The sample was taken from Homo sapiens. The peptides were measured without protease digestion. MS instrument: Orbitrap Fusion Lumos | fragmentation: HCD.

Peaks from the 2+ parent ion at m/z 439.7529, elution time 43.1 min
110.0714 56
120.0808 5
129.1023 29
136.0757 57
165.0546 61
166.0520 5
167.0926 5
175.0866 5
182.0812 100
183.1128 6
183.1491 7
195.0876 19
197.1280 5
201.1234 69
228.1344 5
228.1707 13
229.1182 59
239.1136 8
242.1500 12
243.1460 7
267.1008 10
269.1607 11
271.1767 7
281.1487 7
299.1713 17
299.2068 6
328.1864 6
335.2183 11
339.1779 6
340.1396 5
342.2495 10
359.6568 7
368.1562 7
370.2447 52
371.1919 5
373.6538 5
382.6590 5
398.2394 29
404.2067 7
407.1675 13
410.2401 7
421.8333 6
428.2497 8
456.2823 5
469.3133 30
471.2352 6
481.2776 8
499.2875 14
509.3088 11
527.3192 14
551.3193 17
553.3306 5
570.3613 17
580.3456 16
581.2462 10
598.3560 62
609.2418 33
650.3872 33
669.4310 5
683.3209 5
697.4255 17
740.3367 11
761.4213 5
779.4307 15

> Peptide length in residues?
8 residues.

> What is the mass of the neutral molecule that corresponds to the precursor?
Take the m/z, subtract 1.00728, multiply what remains by 2, and you get 877.491 Da.

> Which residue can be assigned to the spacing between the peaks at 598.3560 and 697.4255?
Gap of 99.0695 observed, consistent with residue mass 99.0684 for valine (V).

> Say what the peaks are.
ion	m/z
imm. Y	136.0757
y1	182.0812
a2	201.1234
int(VK)	228.1707
b2	229.1182
int(AAV)	242.1500
int(KAA)	271.1767
y2	281.1487
int(VKA)	299.2068
b3	328.1864
int(VKAA)	370.2447
int(EVKA)	428.2497
b4	456.2823
b5-H2O	509.3088
b5	527.3192
y5	551.3193
a6	570.3613
b6-H2O	580.3456
b6	598.3560
y6	650.3872
a7	669.4310
b7	697.4255
y7-H2O	761.4213
y7	779.4307

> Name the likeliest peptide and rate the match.
VEVKAAVY
Confidence: high

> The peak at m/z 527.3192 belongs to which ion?
At m/z 527.3192 the ion is b5, which denotes the first 5 residues (VEVKA), charge 1+.

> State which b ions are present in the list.
b2, b3, b4, b5, b6 and b7.

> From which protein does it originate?
Complement C3 (C3, P01024), residues 910 to 917; the same sequence is also encoded elsewhere (other genes: 1).

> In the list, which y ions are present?
y1, y2, y5, y6 and y7.